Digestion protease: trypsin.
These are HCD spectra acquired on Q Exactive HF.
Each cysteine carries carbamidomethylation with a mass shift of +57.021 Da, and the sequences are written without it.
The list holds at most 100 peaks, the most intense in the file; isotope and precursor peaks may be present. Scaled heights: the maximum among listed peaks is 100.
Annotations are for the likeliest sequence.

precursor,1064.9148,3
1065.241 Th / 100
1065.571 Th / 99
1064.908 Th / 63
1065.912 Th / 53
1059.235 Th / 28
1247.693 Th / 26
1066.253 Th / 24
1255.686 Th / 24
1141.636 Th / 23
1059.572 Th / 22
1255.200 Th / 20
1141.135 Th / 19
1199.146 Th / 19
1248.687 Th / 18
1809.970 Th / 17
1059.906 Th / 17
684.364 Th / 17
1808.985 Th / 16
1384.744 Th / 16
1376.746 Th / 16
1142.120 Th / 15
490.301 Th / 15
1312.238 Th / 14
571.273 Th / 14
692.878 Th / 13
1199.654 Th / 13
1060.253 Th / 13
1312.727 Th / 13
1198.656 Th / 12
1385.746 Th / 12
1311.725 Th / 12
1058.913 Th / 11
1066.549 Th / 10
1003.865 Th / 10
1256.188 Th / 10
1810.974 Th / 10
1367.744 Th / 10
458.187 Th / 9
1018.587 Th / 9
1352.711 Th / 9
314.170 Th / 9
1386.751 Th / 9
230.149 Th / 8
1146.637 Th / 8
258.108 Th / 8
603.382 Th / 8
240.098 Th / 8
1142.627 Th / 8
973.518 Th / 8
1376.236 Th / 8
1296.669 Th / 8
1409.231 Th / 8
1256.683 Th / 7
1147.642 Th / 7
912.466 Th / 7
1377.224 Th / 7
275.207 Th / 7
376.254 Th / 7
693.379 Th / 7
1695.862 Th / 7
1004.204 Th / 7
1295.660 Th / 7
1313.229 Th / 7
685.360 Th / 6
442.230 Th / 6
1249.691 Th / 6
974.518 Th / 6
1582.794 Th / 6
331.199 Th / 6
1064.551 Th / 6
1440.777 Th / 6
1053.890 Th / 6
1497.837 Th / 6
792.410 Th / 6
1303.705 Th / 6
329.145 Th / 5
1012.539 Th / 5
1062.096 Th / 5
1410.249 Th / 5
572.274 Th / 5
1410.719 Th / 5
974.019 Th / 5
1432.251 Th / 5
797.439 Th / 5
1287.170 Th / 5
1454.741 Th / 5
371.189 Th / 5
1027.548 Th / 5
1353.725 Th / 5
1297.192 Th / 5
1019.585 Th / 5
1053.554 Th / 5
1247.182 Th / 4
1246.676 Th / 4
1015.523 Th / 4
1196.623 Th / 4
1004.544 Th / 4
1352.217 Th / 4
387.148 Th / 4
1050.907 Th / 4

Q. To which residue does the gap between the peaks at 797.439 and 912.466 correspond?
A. A difference of 115.027 is observed; it matches aspartate (D), residue mass 115.027.

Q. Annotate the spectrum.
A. 1065.241 (precursor^3 isotope), 1065.571 (precursor^3 2nd isotope), 1064.908 (precursor^3), 1065.912 (precursor^3 3rd isotope), 1059.235 (precursor-NH3^3), 1247.693 (y11), 1141.636 (y20^2 isotope), 1059.572 (precursor-NH3^3 isotope), 1255.200 (y22^2), 1141.135 (y20^2), 1248.687 (y11 isotope), 1059.906 (precursor-NH3^3 2nd isotope), 684.364 (b6), 1808.985 (b16), 1384.744 (y12), 1376.746 (y24^2 isotope), 490.301 (y4), 1312.238 (y23^2 isotope), 571.273 (b5), 692.878 (y12^2), 1198.656 (y21^2), 1385.746 (y12 isotope), 1311.725 (y23^2), 1058.913 (precursor-H2O^3), 1367.744 (y12-NH3), 458.187 (int. AEQE), 1018.587 (y9), 1352.711 (b24^2 isotope), 314.170 (b3), 1386.751 (y12 2nd isotope), 230.149 (int. TK), 1146.637 (y10), 258.108 (int. EQ), 603.382 (y5), 240.098 (int. EQ-H2O), 973.518 (b17^2), 1376.236 (y24^2), 1409.231 (b25^2), 1147.642 (y10 isotope), 912.466 (b8), 275.207 (y2), 376.254 (y3), 693.379 (y12^2 isotope), 1695.862 (b15), 1295.660 (b23^2), 442.230 (b4), 1249.691 (y11 2nd isotope), 974.518 (b17^2 2nd isotope), 1582.794 (b14), 1497.837 (y13), 329.145 (int. AEQ), 1062.096 (y18^2), 572.274 (b5 isotope), 974.019 (b17^2 isotope), 797.439 (b7), 1287.170 (b23-NH3^2), 1454.741 (b13), 371.189 (int. QEL), 1019.585 (y9 isotope), 1247.182 (y22-NH3^2 isotope), 1246.676 (y22-NH3^2), 1015.523 (b18-NH3^2), 1352.217 (b24^2), 387.148 (int. EQE)

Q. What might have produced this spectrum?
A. IAEQELLDASERVQLLHTQNTSLINTKK - confident

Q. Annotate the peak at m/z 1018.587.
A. At m/z 1018.587: y9, corresponding to the last 9 residues (NTSLINTKK), charge 1+.

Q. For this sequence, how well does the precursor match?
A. The deviation from the calculated m/z of 1064.9123 is +2.4 ppm.

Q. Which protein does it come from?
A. Myosin-2 (Myh2, G3UW82), residues 1708 to 1735; it is shared, with other genes numbering 2.

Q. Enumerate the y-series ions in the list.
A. y2, y3, y4, y5, y9, y10, y11, y12, y13, y18, y20, y21, y22, y23 and y24.